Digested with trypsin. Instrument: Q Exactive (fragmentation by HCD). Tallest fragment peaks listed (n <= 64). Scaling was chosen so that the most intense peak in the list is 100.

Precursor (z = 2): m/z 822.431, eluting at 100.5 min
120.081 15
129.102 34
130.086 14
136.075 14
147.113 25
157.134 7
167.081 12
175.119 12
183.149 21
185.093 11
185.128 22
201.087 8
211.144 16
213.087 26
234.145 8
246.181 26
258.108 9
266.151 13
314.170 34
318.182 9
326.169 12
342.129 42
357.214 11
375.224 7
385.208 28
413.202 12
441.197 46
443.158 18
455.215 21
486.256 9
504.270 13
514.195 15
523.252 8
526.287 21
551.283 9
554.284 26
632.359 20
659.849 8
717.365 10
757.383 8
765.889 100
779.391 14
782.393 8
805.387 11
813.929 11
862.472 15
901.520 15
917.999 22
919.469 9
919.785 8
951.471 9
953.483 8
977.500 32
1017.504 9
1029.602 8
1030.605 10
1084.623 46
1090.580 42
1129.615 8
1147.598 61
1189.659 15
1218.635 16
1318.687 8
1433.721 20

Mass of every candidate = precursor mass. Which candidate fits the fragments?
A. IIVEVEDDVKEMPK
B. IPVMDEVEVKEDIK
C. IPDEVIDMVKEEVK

Choice C, IPDEVIDMVKEEVK. Matched b and y ions per candidate: 2 for A, 8 for B and 19 for C.

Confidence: 99%
Ions assigned: {"y1-18": 129.10, "y1-17": 130.09, "y1": 147.11, "a2": 183.15, "internal PD-28": 185.09, "b2": 211.14, "internal PD": 213.09, "y2": 246.18, "b3": 326.17, "internal PDE": 342.13, "y3-18": 357.21, "y3": 375.22, "internal PDEV": 441.20, "b4": 455.22, "y4-18": 486.26, "y4": 504.27, "a5": 526.29, "b5": 554.28, "y5": 632.36, "y11^2+": 659.85, "y12^2+": 717.37, "y13-17^2+": 757.38, "y13^2+": 765.89, "b7": 782.39, "y7": 862.47, "y8": 977.50, "y9": 1090.58, "y10": 1189.66, "y11": 1318.69, "y12": 1433.72}